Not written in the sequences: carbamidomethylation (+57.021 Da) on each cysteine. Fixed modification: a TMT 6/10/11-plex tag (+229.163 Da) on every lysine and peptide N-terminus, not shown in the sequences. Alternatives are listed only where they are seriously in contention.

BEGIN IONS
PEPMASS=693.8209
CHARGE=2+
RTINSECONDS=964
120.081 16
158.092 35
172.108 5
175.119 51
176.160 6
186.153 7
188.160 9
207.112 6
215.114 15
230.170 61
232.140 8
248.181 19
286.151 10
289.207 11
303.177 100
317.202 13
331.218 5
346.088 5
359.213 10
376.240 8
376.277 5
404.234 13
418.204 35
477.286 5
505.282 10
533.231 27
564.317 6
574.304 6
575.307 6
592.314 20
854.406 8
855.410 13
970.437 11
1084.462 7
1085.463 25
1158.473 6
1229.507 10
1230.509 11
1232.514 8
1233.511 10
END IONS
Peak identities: y1 +R = 175.119; y2 +G = 232.140; y3 +A = 303.177; y4 +D = 418.204; y5 +D = 533.231; b1 +S = 317.202; b2 +S = 404.234; b3 +T = 505.282; b4 +S = 592.314; b6 +FD = 854.406; b8 +DD = 1084.462; y1-NH3 = 158.092; y2-NH3 = 215.114; y3-NH3 = 286.151; b4-H2O = 574.304; a1 = 289.207; a2 = 376.240; a3 = 477.286; a4 = 564.317; internal DDD = 346.088; Imm-F = 120.081; tag ion = 230.170
Top candidate: SSTSFDDDAGR
Confidence in the match: high, 99%
Alternatives: -
Mods: only the fixed ones
Chemical formula: C53[13C]4H88N15[15N]O24
Theoretical neutral mass: 1385.6262 Da
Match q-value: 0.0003
From protein: Protein piccolo (Pclo, Q9JKS6)
Protein's organism: Rattus norvegicus
Precursor neutral mass: 1385.627 Da
Order not shown by the fragments: F5-D6

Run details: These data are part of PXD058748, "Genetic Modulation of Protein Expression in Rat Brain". The sample originates from Rattus norvegicus. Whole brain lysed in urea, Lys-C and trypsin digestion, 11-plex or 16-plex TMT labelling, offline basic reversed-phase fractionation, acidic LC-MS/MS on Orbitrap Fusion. Sample conditions: material: whole brain. Protein cleavage by trypsin. Setup: Orbitrap Fusion, HCD.